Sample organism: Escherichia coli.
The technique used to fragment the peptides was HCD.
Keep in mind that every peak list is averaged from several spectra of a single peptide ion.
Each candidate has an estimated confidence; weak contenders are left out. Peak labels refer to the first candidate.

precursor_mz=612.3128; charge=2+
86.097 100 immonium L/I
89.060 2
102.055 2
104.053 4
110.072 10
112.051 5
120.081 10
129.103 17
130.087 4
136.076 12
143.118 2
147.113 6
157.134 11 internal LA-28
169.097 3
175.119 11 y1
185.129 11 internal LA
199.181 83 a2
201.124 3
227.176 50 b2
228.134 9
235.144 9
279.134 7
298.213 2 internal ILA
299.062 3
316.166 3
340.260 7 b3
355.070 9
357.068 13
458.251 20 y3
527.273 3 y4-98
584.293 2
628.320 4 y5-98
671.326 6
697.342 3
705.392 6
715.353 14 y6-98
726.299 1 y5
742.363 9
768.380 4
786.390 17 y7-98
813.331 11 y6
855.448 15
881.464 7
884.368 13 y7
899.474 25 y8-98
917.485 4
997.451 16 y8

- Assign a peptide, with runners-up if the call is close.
  * LILASTS(ph)PWR 90%
* LILAST(ph)SPWR 10%
Localization is not certain.

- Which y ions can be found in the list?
  y1, y3, y5, y6, y7 and y8.

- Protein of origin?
  7-methyl-GTP pyrophosphatase (yceF, P0A729), residues 4 to 13.

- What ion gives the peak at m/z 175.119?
  m/z 175.119 represents y1, namely the last residue (R), charge 1+.